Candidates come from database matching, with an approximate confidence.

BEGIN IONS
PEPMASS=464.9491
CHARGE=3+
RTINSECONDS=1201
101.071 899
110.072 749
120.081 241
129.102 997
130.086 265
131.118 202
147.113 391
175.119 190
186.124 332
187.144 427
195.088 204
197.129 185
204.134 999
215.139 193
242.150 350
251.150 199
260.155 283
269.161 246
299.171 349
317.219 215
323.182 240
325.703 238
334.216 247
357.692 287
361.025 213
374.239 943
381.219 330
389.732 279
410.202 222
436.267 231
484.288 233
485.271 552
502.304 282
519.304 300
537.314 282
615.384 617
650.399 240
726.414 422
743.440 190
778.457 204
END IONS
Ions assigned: y1 (147.113), y2 (204.134), y3 (317.219), y4 (374.239), y6 (615.384), y7 (743.440), b2 (186.124), b3 (323.182), b4 (436.267), b5 (537.314), b5 2+ (269.161), b6 (650.399), b6 2+ (325.703), b7 (778.457), b7 2+ (389.732), y1-H2O (129.102), y1-NH3 (130.086), y5-NH3 (485.271), y7-NH3 (726.414), b5-H2O (519.304), b5-H2O 2+ (260.155), b7-NH3 2+ (381.219), internal LT-CO (187.144), internal GH (195.088), internal LT-H2O (197.129), internal LT (215.139), internal LQ (242.150), internal HL (251.150), internal LQG (299.171), immonium Q (101.071), immonium H (110.072)
What it could be:
  KGHLTLQLQGLGK (prob. 99%)
Modifications: none
Chemical formula: C62H109N19O17
Precursor mass error: +0.4 ppm
Order not fixed by the main ion series: K1-G2, L8-Q9

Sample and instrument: organism=Aliivibrio salmonicida LFI1238. The study tests whether the fish pathogen Aliivibrio salmonicida LFI1238 can degrade and use chitin despite gene decay in its chitinolytic pathway. Proteomics was done on cultures grown on beta-chitin as the sole carbon source, split into supernatant, cell pellet and substrate-bound fractions, to detect the chitinase and lytic polysaccharide monooxygenases. Sample details: strain: LFI1238; medium: minimal medium with 1% beta-chitin as sole carbon source; time: mid-exponential phase. The enzyme used for digestion was trypsin. MS2 spectra: HCD, acquired on Q Exactive.